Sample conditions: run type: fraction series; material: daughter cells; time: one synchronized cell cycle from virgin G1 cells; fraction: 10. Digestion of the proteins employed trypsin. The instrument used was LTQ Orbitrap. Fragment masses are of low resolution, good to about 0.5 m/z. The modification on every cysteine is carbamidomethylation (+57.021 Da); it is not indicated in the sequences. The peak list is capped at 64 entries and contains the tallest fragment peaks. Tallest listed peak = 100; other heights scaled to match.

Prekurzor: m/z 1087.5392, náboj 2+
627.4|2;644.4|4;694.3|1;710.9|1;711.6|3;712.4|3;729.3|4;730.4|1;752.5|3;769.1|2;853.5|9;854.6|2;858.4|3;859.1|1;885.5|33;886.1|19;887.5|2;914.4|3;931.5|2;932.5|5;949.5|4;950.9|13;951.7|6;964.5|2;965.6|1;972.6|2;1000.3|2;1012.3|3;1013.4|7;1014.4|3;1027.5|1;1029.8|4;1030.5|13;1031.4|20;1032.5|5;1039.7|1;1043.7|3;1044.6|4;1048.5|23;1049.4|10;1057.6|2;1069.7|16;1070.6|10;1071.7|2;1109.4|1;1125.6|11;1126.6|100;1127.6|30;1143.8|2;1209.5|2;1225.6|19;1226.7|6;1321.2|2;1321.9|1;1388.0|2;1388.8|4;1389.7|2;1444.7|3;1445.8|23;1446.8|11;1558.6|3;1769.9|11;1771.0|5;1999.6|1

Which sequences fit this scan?
SSVMPNIGYVPGLTNNEYGR[Label:13C(6)]
Confidence: 0.99

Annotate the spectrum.
y(5)+: 644.4
y(8)+: 972.6
y(10)+: 1126.6
y(11)+: 1225.6
y(13)+: 1445.8
y(16)+: 1769.9
y(16)++: 885.5
y(17)++: 950.9
b(7)+: 729.3
b(9)+: 949.5
b(10)+: 1048.5
b(7)-NH3+: 712.4
b(9)-H2O+: 931.5
b(9)-NH3+: 932.5
b(10)-H2O+: 1030.5
b(10)-NH3+: 1031.4
b(7)+ M+1: 730.4
b(10)-NH3+ M+1: 1032.5
b(10)+ M+1: 1049.4
y(11)+ M+1: 1226.7
y(13)+ M+1: 1446.8
y(16)+ M+1: 1771.0